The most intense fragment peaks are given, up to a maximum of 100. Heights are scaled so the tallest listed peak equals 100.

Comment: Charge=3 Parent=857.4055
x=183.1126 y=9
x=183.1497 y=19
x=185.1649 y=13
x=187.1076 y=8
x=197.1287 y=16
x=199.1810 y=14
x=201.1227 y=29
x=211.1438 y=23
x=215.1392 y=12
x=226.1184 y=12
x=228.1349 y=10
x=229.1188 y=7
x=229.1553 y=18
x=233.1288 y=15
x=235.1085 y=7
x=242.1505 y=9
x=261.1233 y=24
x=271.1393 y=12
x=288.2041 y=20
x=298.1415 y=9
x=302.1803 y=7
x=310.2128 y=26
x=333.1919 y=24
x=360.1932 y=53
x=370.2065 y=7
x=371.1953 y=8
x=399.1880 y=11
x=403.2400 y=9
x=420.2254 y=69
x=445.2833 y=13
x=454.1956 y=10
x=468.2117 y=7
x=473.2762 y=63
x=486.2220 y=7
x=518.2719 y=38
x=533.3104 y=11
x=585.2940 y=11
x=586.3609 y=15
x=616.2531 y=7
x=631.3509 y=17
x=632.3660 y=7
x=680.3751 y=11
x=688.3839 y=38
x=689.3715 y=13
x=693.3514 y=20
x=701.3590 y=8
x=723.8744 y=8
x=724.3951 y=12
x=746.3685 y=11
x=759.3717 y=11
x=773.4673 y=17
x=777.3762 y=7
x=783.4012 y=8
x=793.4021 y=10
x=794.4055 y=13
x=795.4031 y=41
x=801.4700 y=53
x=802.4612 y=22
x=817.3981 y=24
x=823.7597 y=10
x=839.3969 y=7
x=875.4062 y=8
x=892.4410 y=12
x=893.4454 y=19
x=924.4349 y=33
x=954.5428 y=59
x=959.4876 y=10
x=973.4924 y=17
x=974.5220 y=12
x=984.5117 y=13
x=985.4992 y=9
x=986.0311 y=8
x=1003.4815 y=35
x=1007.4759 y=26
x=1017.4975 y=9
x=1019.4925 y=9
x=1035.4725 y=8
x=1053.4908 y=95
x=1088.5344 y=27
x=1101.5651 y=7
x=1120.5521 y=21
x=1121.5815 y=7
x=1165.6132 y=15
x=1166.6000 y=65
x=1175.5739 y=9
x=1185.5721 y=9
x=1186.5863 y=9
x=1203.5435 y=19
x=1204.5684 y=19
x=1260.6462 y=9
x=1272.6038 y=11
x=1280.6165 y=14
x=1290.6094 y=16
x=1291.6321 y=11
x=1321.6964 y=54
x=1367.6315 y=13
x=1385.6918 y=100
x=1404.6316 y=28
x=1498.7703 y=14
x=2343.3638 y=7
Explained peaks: {"y_2 +WK": 333.1919, "y_3 +S": 420.2254, "y_4 +I": 533.3104, "y_5 +F": 680.3751, "y_6 +D": 795.4031, "y_7 +E": 924.4349, "y_8 +E": 1053.4908, "y_10 +NL": 1280.6165, "y_11 +S": 1367.6315, "b_3 +RVF": 403.2400, "b_4 +D": 518.2719, "b_5 +L": 631.3509, "b_6 +G": 688.3839, "b_7 +L": 801.4700, "b_9 +GD": 973.4924, "b_10 +D": 1088.5344, "b_11 +D": 1203.5435, "b_12 +S": 1290.6094, "b_13 +N": 1404.6316, "b_14^2+ +L": 759.3717, "y_8-H2O": 1035.4725, "b_11-H2O": 1185.5721, "b_12-H2O": 1272.6038, "a_7": 773.4673, "a_11": 1175.5739, "internal GLG": 228.1349, "internal NLEE": 486.2220}
Sequence: RVFDLGLGDDDSNLEEDFISWK (prob. 99%)
Calculated mass: 2569.1973 Da
Precursor error: -1.0 ppm
Backbone bonds with an ion: 17 of 21
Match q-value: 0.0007
Source protein: NADPH--cytochrome P450 reductase (pora, Q499B1)
Residues: 196-217

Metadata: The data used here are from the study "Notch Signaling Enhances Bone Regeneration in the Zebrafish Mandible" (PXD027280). The sample was obtained from Danio rerio. Experimental condition: material: regenerating mandible tissue. The digesting enzyme was trypsin. Measured on Q Exactive HF. These are deconvoluted peaks, so an ion of higher charge, the precursor included, can appear at its 1+ m/z.